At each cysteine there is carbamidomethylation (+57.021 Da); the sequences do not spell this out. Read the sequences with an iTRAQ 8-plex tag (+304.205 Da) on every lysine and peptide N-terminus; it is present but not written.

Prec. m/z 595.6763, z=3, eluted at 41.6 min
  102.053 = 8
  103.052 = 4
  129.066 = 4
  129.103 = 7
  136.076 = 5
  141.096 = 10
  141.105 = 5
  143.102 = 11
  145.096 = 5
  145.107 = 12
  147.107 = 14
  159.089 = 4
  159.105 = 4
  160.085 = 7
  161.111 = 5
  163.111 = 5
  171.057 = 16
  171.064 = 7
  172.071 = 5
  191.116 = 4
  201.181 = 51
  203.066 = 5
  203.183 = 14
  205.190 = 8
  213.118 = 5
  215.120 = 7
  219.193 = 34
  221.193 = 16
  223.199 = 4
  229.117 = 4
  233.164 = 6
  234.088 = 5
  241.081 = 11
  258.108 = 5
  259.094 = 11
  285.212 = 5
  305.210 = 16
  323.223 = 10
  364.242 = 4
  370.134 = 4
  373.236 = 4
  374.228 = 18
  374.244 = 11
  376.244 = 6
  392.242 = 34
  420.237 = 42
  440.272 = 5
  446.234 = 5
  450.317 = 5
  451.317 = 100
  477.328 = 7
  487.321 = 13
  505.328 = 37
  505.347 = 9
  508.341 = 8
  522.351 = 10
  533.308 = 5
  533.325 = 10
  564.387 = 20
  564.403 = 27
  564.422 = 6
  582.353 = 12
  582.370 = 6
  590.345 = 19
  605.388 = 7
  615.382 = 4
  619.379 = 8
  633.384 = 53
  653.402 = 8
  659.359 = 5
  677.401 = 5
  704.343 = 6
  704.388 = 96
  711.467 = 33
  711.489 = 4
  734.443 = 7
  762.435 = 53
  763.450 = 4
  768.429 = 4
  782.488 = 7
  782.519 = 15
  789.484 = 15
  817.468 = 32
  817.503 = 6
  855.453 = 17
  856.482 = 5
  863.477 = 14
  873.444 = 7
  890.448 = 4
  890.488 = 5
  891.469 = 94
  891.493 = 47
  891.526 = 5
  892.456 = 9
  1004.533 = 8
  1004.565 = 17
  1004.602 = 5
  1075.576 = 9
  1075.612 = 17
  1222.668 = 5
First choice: DIGNIISDAMK
Posterior probability: 0.90
Modifications: only the fixed ones
Chemical formula: C63[13C]14H133N19[15N]2O24S
Calculated mass: 1783.9963 Da
Intensity explained: 30%
Bonds covered: 10 of 10
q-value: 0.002
Protein: 60 kDa heat shock protein, mitochondrial (Hspd1, P63038)
Residues: 181-191
Species: Mus musculus
Order taken from the database: none
Interpreted peaks: 305.210: cleaved tag, 392.242: a1, 420.237: b1, 451.317: y1, 505.328: a2, 533.325: b2, 582.353: y2, 590.345: b3, 653.402: y3, 704.388: b4, 768.429: y4, 817.468: b5, 855.453: y5

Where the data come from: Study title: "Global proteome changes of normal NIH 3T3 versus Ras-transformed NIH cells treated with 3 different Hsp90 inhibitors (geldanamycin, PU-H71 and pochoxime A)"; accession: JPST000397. The sample originates from Mus musculus. Experimental condition: material: cultured fibroblast cells; time: 24 h treatment; medium: DMEM with 10% fetal bovine serum; mixed in run: normal NIH-3T3 and Ras-transformed NIH-3T3 cells treated with vehicle (DMSO), geldanamycin, PU-H71 or pochoxime A. For digestion, trypsin was used. MS/MS acquired on TripleTOF 5600.